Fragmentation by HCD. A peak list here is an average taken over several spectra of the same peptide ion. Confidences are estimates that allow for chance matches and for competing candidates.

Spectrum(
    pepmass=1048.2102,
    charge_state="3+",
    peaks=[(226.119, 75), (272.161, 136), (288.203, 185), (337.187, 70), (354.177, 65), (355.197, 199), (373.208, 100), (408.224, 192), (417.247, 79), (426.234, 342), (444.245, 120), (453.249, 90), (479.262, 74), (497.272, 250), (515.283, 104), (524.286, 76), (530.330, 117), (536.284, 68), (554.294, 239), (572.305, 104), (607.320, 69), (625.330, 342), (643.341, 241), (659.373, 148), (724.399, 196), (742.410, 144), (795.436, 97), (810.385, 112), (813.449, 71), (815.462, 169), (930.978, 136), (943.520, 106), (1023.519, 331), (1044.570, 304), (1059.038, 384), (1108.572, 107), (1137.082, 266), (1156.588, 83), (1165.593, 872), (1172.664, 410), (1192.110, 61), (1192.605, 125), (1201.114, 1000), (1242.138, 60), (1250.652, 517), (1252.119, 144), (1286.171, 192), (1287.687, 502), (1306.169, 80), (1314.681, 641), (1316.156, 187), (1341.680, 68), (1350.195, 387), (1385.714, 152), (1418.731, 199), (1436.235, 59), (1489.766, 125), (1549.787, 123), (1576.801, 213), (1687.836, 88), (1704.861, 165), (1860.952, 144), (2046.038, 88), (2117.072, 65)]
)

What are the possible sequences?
{"SLATAAGAVAGGVAGQGVQSAMN(deam)KTQGVELEIR": 0.99}

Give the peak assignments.
272.16 = b3 | 288.20 = y2 | 355.20 = b4-H2O | 373.21 = b4 | 417.25 = y3 | 426.23 = b5-H2O | 444.25 = b5 | 497.27 = b6-H2O | 515.28 = b6 | 530.33 = y4 | 554.29 = b7-H2O | 572.31 = b7 | 625.33 = b8-H2O | 643.34 = b8 | 659.37 = y5 | 724.40 = b9-H2O | 742.41 = b9 | 795.44 = b10-H2O | 813.45 = b10 | 815.46 = y7 | 930.98 = y17²⁺ | 943.52 = y8 | 1023.52 = y19²⁺ | 1044.57 = y9 | 1059.04 = y20²⁺ | 1108.57 = y21²⁺ | 1137.08 = y22²⁺ | 1156.59 = y23-H2O²⁺ | 1165.59 = y23²⁺ | 1172.66 = y10 | 1192.11 = y24-H2O²⁺ | 1192.61 = y24-NH3²⁺ | 1201.11 = y24²⁺ | 1242.14 = y25-NH3²⁺ | 1250.65 = y25²⁺ | 1286.17 = y26²⁺ | 1287.69 = y11 | 1306.17 = y27-NH3²⁺ | 1314.68 = y27²⁺ | 1341.68 = y28-NH3²⁺ | 1350.20 = y28²⁺ | 1385.71 = y29²⁺ | 1418.73 = y12 | 1436.24 = y30²⁺ | 1489.77 = y13 | 1549.79 = b19-NH3 | 1576.80 = y14 | 1687.84 = y15-NH3 | 1704.86 = y15 | 1860.95 = y17 | 2046.04 = y19 | 2117.07 = y20

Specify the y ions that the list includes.
y2, y3, y4, y5, y7, y8, y9, y10, y11, y12, y13, y14, y15, y17, y19, y20, y21, y22, y23, y24, y25, y26, y27, y28, y29 and y30.

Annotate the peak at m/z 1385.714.
The peak at m/z 1385.714 comes from y29²⁺, that is, the last 29 residues (AAGAVAGGVAGQGVQSAMNKTQGVELEIR), charge 2+.

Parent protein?
Outer membrane lipoprotein SlyB (slyB, P0A905), residues 85 to 117.